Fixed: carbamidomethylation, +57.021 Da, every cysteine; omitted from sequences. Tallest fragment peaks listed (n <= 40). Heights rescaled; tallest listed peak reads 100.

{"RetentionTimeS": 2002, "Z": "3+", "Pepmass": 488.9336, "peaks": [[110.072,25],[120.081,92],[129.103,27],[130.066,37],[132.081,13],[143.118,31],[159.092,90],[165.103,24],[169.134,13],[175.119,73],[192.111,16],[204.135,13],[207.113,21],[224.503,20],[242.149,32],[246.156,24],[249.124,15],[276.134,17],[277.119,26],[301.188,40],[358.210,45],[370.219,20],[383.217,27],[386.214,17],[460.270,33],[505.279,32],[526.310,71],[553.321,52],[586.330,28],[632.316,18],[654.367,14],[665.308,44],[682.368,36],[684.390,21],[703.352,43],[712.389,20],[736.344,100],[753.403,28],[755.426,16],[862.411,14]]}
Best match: RVNVGWAEGLHAR (very strong, 99%)
Modifications: none | Mass error: +3.0 ppm | Backbone bonds with an ion: 8 of 12 | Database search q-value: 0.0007 | From protein: Phosphocarrier protein HPr (OGH68_27915, A0ABY6IGD8) | Species: Streptomyces peucetius | Measured neutral mass: 1463.779 Da
Interpreted peaks: immonium H (110.072); b2-NH3^2+ (120.081); immonium W (159.092); y1 (175.119); y3^2+ (192.111); y2 (246.156); b3 (370.219); y3 (383.217); b5 (526.310); y5 (553.321); y6 (682.368); a6 (684.390); b6 (712.389); y7 (753.403)

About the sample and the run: The sample was taken from Streptomyces peucetius subsp. caesius. The proteins had been digested by trypsin. Instrument used: Q Exactive HF. Fragmentation used: HCD.